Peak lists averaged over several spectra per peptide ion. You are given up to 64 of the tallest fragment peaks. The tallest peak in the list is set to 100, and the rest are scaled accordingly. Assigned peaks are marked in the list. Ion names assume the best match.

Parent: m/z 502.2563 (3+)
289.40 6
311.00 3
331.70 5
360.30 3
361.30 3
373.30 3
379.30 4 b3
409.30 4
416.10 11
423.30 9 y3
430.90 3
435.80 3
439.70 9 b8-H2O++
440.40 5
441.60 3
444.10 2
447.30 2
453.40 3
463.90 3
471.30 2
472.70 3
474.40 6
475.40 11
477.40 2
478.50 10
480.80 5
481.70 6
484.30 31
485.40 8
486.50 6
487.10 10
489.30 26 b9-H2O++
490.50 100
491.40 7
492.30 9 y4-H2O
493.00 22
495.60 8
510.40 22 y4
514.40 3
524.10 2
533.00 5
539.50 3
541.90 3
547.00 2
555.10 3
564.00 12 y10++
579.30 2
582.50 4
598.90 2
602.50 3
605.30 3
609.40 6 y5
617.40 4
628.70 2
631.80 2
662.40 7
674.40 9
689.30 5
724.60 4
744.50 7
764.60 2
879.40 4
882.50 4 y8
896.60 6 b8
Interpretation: QIHPFGTDVSTFR [confident]
PTMs: none
Calculated mass: 1503.7470 Da
Cleavages seen: 5 of 12
Species: Schizosaccharomyces pombe
Residues the ladder does not order: Q1-H3, P4-F5, G6-D8, T11-R13

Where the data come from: Sample: Schizosaccharomyces pombe. Which fragmentation method? CID. Fragment masses are of low resolution, good to about 0.5 m/z.